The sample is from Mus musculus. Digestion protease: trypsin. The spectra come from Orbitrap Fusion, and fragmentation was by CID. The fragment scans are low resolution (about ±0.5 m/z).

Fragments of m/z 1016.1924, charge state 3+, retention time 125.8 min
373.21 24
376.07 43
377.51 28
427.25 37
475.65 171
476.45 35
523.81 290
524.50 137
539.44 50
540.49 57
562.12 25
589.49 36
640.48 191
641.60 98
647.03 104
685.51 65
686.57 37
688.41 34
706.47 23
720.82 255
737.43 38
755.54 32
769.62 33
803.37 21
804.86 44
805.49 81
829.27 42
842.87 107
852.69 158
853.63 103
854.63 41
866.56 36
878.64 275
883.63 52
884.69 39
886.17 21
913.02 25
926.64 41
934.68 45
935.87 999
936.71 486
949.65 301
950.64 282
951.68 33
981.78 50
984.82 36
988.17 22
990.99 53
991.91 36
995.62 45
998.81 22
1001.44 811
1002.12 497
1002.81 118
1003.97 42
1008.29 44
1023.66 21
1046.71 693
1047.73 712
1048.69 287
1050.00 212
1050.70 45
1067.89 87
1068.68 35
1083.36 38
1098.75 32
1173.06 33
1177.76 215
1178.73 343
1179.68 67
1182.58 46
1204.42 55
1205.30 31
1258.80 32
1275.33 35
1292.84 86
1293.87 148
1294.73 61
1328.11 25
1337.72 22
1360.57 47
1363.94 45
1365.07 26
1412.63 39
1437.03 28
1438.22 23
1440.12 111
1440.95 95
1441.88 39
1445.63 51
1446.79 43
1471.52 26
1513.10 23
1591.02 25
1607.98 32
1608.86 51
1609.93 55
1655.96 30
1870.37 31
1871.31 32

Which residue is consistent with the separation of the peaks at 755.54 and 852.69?
The difference is 97.15, which corresponds to proline (P), residue mass 97.05.

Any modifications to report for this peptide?
Yes. On the peptide: a TMT 6/10/11-plex tag on the N-terminus and a TMT 6/10/11-plex tag on K23.

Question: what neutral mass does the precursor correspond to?
Evaluating 3 × (m/z − 1.00728) gives 3045.555 Da.

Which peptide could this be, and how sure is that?
[+229.1629]-VRAEPTPSPQFPFADMPPPDTYK[+229.1629]
Probability: 99%

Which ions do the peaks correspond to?
475.65 (y(6)++), 523.81 (y(7)++), 589.49 (y(8)++), 640.48 (y(3)+), 641.60 (y(3)+ isotope), 647.03 (b(10)++ or y(9)++), 685.51 (b(4)+), 686.57 (b(4)+ isotope), 720.82 (b(11)++), 755.54 (y(4)+), 842.87 (b(13)++), 852.69 (y(5)+), 853.63 (y(5)+ isotope), 883.63 (b(6)+), 935.87 (b(15)++), 949.65 (y(6)+), 1001.44 (b(16)++), 1046.71 (y(7)+), 1050.00 (b(17)++), 1050.70 (b(8)-NH3+), 1067.89 (b(8)+), 1177.76 (y(8)+), 1204.42 (b(20)++), 1292.84 (b(10)+ or y(9)+), 1363.94 (y(10)+), 1365.07 (y(10)+ isotope), 1607.98 (y(12)+)

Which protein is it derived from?
Titin (Ttn, A2ASS6), residues 872 to 894.

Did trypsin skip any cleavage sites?
Uncut after R2; total 1.